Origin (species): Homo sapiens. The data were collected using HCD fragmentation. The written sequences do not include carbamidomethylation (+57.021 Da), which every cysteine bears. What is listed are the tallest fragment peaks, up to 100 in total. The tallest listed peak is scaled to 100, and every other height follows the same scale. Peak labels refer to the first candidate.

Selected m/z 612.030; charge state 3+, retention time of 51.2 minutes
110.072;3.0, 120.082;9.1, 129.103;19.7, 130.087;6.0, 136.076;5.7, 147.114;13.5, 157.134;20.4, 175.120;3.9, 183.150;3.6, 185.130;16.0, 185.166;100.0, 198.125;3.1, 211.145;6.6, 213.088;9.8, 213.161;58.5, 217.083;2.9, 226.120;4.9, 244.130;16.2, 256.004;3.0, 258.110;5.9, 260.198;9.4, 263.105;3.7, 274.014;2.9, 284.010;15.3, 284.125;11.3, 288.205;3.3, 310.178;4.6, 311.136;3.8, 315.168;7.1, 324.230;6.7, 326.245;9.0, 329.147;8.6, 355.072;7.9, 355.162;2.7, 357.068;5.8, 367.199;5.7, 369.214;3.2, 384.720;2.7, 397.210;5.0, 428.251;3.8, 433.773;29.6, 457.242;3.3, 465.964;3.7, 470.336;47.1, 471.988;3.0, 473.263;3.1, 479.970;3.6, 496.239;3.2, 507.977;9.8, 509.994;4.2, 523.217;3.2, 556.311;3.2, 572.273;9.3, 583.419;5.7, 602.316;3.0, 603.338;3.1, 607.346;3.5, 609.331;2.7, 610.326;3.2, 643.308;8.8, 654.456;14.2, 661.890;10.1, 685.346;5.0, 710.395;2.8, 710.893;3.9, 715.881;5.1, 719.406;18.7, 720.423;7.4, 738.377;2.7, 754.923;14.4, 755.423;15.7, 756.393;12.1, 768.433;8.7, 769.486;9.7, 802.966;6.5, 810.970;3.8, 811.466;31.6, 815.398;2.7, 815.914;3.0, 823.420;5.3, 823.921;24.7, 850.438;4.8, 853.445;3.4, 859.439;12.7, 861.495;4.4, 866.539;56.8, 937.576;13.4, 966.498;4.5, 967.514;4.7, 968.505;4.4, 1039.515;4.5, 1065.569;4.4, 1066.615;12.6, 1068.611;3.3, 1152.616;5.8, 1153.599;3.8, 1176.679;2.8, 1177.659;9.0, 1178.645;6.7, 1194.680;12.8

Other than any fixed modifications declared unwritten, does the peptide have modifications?
Modified: yes (deamidation on N5).

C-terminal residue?
Residue: lysine (K).

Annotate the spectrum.
185.166 [a2], 213.161 [b2], 866.539 [y8], 470.336 [y4], 811.466 [y15^2+], 433.773 [y8^2+], 157.134 [internal-LA-CO], 129.103 [y1-H2O], 719.406 [y13^2+], 244.130 [internal-N[+0.9840]K], 185.130 [internal-LA], 755.423 [y14^2+ M+1], 754.923 [y14^2+], 654.456 [y6], 147.114 [y1], 937.576 [y9], 1194.680 [y11], 1066.615 [y10], 284.125 [internal-APD], 661.890 [y12^2+], 213.088 [internal-PD], 769.486 [y7], 260.198 [y2], 1177.659 [y11-NH3], 326.245 [b3], 329.147 [internal-QEA], 315.168 [internal-AN[+0.9840]K], 324.230 [internal-LPL], 211.145 [internal-LP], 130.087 [y1-NH3], 258.110 [internal-QE], 583.419 [y5], 397.210 [internal-PDAL], 710.893 [y13-NH3^2+], 428.251 [internal-LAN[+0.9840]K], 311.136 [internal-QEA-H2O], 183.150 [internal-LP-CO], 607.346 [internal-PDALPL], 457.242 [internal-KQEA], 710.395 [y13-H2O^2+], 1176.679 [y11-H2O], 355.162 [internal-APDA]

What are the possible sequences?
LVLAN[+0.9840]KQEAPDALPLLK
Confidence: confident, 99%

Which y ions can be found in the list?
y1, y2, y4, y5, y6, y7, y8, y9, y10, y11, y12, y13, y14 and y15.